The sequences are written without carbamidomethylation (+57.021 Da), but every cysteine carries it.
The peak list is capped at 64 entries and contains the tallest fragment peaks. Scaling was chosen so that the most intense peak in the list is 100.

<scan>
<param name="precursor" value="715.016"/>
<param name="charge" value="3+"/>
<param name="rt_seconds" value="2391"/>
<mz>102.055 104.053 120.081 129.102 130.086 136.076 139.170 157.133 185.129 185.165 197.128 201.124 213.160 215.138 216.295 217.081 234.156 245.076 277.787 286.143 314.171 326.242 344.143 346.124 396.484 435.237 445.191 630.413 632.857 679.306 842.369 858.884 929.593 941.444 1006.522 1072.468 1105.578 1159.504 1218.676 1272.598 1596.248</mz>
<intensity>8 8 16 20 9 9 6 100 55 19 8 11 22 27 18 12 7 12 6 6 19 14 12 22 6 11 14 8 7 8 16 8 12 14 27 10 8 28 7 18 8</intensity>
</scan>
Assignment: ALEITDEVLSMVYDECKK
Certainty: 99%
PTMs: only the fixed ones
Molecular formula: C92H151N21O33S2
Calculated mass: 2142.0225 Da
Source protein: phosphoglycerate mutase (2,3-diphosphoglycerate-independent) (H312_02778, A0A059EYN2)
Organism: Anncaliia algerae
Observed mass: 2142.026 Da
Order not shown by the fragments: A1-L2, T5-V8, D14-E15, C16-K18
Assigned peaks: 435.24: y3 | 679.31: y5 | 842.37: y6 | 941.44: y7 | 1072.47: y8 | 1159.50: y9 | 1272.60: y10 | 858.88: y14^2 | 185.13: b2 | 314.17: b3 | 129.10: y1-H2O | 130.09: y1-NH3 | 157.13: a2 | 185.17: internal-VL-CO | 197.13: internal-IT-H2O | 201.12: internal-LS | 213.16: internal-VL | 215.14: internal-IT | 217.08: internal-TD | 245.08: internal-DE | 344.14: internal-DEV | 346.12: internal-TDE | 445.19: internal-TDEV | 102.06: immonium E | 104.05: immonium M | 136.08: immonium Y

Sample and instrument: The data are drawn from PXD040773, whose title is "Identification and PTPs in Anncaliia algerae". organism=Anncaliia algerae. Sample conditions: material: purified polar tubes from germinated spores; extract: sequential extract: 2.5% SDS, then 2.5% SDS with 100 mM DTT. The digestion used trypsin. How were the spectra acquired? On Q Exactive HF, using HCD.